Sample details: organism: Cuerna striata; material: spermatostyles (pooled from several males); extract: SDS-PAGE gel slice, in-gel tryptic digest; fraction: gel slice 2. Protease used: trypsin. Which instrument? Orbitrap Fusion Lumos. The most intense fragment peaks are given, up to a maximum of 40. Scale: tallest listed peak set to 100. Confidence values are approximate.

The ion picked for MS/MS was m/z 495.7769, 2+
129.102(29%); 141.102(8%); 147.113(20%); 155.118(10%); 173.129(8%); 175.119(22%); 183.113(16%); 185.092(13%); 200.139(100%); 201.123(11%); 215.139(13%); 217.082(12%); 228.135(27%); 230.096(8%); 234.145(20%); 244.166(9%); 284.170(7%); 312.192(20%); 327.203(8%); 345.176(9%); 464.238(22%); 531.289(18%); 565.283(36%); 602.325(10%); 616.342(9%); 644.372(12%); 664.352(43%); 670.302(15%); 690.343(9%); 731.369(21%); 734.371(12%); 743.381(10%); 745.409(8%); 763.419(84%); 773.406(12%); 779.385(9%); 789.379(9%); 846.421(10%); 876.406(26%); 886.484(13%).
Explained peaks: 129.102 = y1-H2O; 147.113 = y1; 173.129 = int(VT-CO); 183.113 = int(VT-H2O); 200.139 = a2; 201.123 = int(VT); 217.082 = int(ES); 228.135 = b2; 234.145 = y2; 327.203 = b3; 345.176 = y3-H2O; 464.238 = y4; 565.283 = y5; 664.352 = y6; 745.409 = y7-H2O; 763.419 = y7
Leading candidate: NIVVTTESK
Estimated probability: 99%
Modified residues: none | Elemental formula: C42H75N11O16 | Calculated monoisotopic mass: 989.5393 Da | Share of listed intensity explained: 60% | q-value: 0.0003 | Residues whose order the peaks leave open: N1-I2, T6-E7